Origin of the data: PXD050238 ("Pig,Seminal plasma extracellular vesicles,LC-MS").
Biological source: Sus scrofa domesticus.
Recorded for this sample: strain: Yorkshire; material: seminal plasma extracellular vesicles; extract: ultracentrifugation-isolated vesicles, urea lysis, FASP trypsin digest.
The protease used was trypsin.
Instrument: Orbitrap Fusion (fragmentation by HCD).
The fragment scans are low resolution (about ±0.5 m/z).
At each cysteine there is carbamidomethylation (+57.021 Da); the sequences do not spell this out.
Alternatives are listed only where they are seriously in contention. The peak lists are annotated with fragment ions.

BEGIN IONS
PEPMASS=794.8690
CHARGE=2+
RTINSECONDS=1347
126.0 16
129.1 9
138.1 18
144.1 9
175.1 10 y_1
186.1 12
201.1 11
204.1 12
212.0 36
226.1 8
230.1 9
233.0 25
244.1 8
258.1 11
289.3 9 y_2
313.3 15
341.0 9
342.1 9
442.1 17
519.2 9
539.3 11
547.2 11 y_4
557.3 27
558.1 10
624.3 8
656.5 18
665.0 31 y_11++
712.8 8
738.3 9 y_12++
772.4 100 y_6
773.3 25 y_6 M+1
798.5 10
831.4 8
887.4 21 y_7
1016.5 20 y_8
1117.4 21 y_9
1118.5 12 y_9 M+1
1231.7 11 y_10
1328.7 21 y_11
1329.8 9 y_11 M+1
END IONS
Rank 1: IFPNTEDPQEENR
How sure: confident
Close rivals: n/a
Modified residues: none; Mass error: +4.4 ppm; Backbone bonds with an ion: 10 of 12; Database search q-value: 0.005; Neutral mass: 1587.723 Da